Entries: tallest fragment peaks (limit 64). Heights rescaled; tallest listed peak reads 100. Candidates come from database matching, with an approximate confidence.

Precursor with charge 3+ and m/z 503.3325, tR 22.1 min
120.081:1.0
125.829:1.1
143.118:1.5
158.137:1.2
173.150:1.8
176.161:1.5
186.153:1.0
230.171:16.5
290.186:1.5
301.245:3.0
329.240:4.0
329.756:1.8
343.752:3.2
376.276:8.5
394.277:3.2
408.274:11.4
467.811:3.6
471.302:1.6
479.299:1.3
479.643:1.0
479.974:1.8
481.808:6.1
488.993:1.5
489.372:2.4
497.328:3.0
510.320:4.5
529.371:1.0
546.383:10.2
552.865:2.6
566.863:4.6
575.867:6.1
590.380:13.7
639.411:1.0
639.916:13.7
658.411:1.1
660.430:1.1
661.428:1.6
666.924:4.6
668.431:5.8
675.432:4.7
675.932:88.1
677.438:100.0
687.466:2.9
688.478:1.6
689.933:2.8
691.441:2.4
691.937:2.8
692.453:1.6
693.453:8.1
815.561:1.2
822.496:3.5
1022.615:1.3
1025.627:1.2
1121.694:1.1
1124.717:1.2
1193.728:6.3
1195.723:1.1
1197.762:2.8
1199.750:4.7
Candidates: {"[TMT6plex]-VK[TMT6plex]EFGLK[TMT6plex]": 0.99}
Modifications: a TMT 6/10/11-plex tag on the N-terminus, a TMT 6/10/11-plex tag on K2 and a TMT 6/10/11-plex tag on K7; Elemental formula: C63[13C]12H125N12[15N]3O16; Precursor mass error: +1.0 ppm; Share of listed intensity explained: 26%; Bond coverage: 6 of 6; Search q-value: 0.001; Protein match: Isocitrate dehydrogenase [NADP] (CHLRE_04g214500v5, A0A2K3DTT8); Residues: 114-120; Taxon: Chlamydomonas reinhardtii; Residues whose order the peaks leave open: none
What each peak is: cleaved tag at 230.171; y6++ at 590.380; b3++ at 408.274; y3 at 546.383; y1 at 376.276; y4 at 693.453; b4++ at 481.808; b6++ at 566.863; b5++ at 510.320; b1 at 329.240; y5 at 822.496; b2++ at 343.752; precursor-H2O+++ at 497.328; a1 at 301.245; immonium F at 120.081

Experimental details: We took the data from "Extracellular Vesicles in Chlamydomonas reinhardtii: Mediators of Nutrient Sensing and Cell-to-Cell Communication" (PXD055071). Organism: Chlamydomonas reinhardtii. Cleaved with trypsin. Instrument = Orbitrap Fusion; fragmentation = HCD.